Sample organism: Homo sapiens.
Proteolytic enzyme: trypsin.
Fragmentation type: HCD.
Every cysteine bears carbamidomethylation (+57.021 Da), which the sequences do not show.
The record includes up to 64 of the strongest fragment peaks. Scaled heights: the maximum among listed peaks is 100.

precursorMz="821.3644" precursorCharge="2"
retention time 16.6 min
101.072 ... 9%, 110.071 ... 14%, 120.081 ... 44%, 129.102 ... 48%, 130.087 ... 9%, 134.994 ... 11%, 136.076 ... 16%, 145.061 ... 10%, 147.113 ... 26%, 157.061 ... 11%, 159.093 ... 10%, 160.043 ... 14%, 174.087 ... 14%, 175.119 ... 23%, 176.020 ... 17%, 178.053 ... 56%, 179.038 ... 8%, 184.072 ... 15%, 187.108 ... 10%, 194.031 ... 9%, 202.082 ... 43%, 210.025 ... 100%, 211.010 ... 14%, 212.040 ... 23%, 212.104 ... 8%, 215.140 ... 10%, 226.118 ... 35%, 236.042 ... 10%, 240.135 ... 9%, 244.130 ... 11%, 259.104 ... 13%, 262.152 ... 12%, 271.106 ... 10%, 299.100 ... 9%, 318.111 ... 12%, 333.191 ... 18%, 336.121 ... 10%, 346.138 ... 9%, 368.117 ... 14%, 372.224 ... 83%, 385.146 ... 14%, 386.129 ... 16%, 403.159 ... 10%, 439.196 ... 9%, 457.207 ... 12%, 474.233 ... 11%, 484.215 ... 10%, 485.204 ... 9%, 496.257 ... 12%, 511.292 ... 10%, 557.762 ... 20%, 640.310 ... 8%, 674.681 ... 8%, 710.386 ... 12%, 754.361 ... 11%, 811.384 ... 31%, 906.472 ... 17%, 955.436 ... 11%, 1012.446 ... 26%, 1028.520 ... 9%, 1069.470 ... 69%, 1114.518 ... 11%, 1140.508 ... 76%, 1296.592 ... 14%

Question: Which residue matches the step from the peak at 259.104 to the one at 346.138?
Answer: Gap of 87.034 observed, consistent with residue mass 87.032 for serine (S).

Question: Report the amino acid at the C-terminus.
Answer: That is lysine (K).

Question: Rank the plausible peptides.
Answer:
1) NSGSGVAGGGSGGGGSYWK (confidence 99%)

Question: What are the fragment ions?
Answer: 129.102 y1-H2O, 130.087 y1-NH3, 136.076 immonium Y, 147.113 y1, 159.093 immonium W, 174.087 a2, 184.072 b2-H2O, 202.082 b2, 226.118 SGV-H2O internal, 244.130 SGV internal, 259.104 b3, 333.191 y2, 346.138 b4, 385.146 b5-H2O, 386.129 b5-NH3, 403.159 b5, 484.215 b6-H2O, 485.204 b6-NH3, 496.257 y3, 640.310 y5, 754.361 y7, 811.384 y8, 955.436 y10, 1012.446 y11, 1069.470 y12, 1140.508 y13, 1296.592 y15

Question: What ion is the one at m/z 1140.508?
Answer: m/z 1140.508 = y13; the last 13 residues (AGGGSGGGGSYWK), charge 1+.

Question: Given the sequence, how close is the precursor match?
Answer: Expected m/z 821.3662; deviation -2.2 ppm.

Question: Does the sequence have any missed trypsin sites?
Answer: None present.

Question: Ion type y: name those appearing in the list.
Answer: y1, y2, y3, y5, y7, y8, y10, y11, y12, y13 and y15.